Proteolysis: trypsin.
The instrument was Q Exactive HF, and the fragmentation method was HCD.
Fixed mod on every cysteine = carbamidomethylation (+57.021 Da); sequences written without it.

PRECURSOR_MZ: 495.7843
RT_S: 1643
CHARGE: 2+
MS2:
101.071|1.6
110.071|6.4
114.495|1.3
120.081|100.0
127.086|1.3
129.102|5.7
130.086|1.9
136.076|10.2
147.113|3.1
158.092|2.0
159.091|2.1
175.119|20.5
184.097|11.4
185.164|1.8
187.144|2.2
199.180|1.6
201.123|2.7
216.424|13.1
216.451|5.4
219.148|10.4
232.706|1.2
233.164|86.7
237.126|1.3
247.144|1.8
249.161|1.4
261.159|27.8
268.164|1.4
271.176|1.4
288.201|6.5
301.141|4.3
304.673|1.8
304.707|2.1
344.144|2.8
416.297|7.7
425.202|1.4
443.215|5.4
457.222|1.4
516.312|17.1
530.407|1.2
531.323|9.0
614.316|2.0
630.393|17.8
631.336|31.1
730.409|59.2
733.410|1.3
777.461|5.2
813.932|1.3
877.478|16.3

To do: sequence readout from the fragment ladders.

Given a precursor m/z of 495.7843 and a charge of 2+, the neutral mass equals 989.554 Da.

Starting from water plus a proton (19.018), the y series reads from the C-terminus:
y1 175.119: +156.101 = R
y2 288.201: +113.082 = L/I
y? 516.312: +228.111 = maybe D + L/I, or E + V, or M + P; order not shown
y? 631.336: +115.024 = D
y? 730.409: +99.073 = V
y? 877.478: +147.069 = F
End of the y ladder to MH+: 113.08 = L/I

What the steps support is LFVD<228.111>LR; they leave the rest open. Read L as L or I.

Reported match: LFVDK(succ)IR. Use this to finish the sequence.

K(succ) accounts for the 228.111 gap (calc. 228.111).
Whole peptide: calculated 989.555 Da, measured 989.554.

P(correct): 99%
Annotation: imm F at 120.081; y1-NH3 at 158.092; y1 at 175.119; internal-FV-CO at 219.148; a2 at 233.164; internal-FV at 247.144; b2 at 261.159; y2-NH3 at 271.176; y2 at 288.201; internal-DK(succ) at 344.144; internal-VDK(succ) at 443.215; y3 at 516.312; y4-NH3 at 614.316; y4 at 631.336; y5 at 730.409; y6 at 877.478